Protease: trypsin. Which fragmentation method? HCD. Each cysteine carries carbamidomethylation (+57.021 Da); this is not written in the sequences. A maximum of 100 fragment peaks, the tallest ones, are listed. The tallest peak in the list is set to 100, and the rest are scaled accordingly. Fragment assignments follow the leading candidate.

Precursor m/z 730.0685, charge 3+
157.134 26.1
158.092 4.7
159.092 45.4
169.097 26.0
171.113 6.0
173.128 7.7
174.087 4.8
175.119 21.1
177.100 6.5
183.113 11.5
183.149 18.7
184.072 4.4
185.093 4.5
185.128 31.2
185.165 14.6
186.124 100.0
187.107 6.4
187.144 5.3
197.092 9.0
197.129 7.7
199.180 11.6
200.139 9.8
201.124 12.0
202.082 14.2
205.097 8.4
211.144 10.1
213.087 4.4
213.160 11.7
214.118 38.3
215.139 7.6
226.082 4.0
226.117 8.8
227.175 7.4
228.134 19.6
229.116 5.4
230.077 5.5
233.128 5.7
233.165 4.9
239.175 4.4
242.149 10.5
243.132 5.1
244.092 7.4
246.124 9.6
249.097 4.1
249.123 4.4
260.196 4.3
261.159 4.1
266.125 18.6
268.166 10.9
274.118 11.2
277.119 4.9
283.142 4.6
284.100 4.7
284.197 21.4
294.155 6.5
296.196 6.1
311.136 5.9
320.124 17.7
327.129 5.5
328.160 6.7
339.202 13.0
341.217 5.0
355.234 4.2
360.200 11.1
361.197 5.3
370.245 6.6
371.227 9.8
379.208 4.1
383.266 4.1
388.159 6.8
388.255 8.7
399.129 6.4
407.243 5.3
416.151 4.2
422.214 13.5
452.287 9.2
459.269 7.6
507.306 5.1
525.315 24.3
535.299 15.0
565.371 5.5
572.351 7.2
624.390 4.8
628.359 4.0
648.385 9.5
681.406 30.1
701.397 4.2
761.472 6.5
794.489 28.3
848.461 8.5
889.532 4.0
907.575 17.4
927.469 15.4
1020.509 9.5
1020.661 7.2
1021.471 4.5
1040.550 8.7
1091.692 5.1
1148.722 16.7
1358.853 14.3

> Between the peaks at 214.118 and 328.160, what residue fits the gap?
The separation is 114.042, consistent with asparagine (N) at residue mass 114.043.

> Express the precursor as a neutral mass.
Neutral mass = 3 × (m/z − 1.00728) = 2187.184 Da.

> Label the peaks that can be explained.
260.196 y2
388.255 y3
525.315 y4
624.390 y5
681.406 y6
794.489 y7
907.575 y8
1020.661 y9
1091.692 y10
1148.722 y11
1358.853 y13
214.118 b2
328.160 b3
370.245 y3-H2O
371.227 y3-NH3
507.306 y4-H2O
197.092 b2-NH3
311.136 b3-NH3
186.124 a2
242.149 int LGA
268.166 int PLG
284.197 int IIG
294.155 int GVH
327.129 int NDP
339.202 int PLGA
355.234 int LGAL
379.208 int HQL
383.266 int IIGV
388.159 int NSW
407.243 int IGVH
422.214 int GVHQ
452.287 int PLGAL
565.371 int PLGALI
159.092 imm(W)

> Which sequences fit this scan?
NVNSWNDPLGALIIGVHQLK
ID confidence: 99%
Other candidates: nothing close

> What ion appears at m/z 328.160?
m/z 328.160 corresponds to b3, i.e. the first 3 residues (NVN), charge 1+.

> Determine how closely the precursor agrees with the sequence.
Using the theoretical m/z of 730.0673, one obtains an error of +1.7 ppm.

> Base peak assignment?
Ion: a2. m/z: 186.124. Corresponds to the first 2 residues (NV), charge 1+, minus CO.